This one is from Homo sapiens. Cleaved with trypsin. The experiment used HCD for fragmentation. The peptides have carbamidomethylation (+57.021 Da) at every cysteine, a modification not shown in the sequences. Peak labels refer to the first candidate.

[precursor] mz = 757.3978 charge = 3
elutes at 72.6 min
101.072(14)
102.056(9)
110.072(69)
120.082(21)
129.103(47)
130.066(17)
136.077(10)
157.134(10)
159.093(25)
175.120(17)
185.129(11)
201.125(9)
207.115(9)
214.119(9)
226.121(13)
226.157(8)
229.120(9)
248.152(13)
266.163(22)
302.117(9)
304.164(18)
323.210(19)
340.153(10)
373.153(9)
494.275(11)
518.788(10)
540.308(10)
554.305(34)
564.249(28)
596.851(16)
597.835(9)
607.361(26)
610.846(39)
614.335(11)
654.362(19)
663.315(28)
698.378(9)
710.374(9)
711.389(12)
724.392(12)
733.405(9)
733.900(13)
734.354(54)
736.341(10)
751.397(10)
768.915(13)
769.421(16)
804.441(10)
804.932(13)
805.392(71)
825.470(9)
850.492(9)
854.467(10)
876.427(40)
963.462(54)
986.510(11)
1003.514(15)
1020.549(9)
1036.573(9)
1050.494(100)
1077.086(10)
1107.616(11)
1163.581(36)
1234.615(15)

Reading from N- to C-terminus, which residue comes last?
R, that is, arginine.

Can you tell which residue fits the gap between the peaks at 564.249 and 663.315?
Delta = 99.066; match: valine (V) (residue mass 99.068).

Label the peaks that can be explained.
175.120 = y1, 304.164 = y2, 564.249 = y4, 663.315 = y5, 734.354 = y6, 805.392 = y7, 876.427 = y8, 963.462 = y9, 1050.494 = y10, 1163.581 = y11, 1234.615 = y12, 266.163 = b2, 494.275 = b4, 607.361 = b5, 850.492 = b7, 1036.573 = b8, 518.788 = b8(2+), 554.305 = b9(2+), 610.846 = b10(2+), 654.362 = b11(2+), 733.405 = b13(2+), 768.915 = b14(2+), 804.441 = b15(2+), 248.152 = b2-18, 724.392 = b13-18(2+), 751.397 = precursor-18(3+), 157.134 = int. AL-28, 185.129 = int. AL, 201.125 = int. LS, 214.119 = int. AAA, 229.120 = int. DL, 302.117 = int. DW, 373.153 = int. DWA, 102.056 = E immonium, 110.072 = H immonium, 159.093 = W immonium, 733.900 = b13(2+) 13C, 769.421 = b14(2+) 13C

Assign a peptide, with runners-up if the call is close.
HKDLIKDWALSSAAAVMEER (secure, 99%)

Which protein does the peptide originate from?
Centrosomal protein of 170 kDa (CEP170, Q5SW79), residues 541 to 560.

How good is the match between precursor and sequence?
Referenced to the computed m/z of 757.3914, the error is +8.4 ppm.

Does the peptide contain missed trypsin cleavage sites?
It contains 2, located after K2 and K6.

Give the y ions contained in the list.
y1, y2, y4, y5, y6, y7, y8, y9, y10, y11 and y12.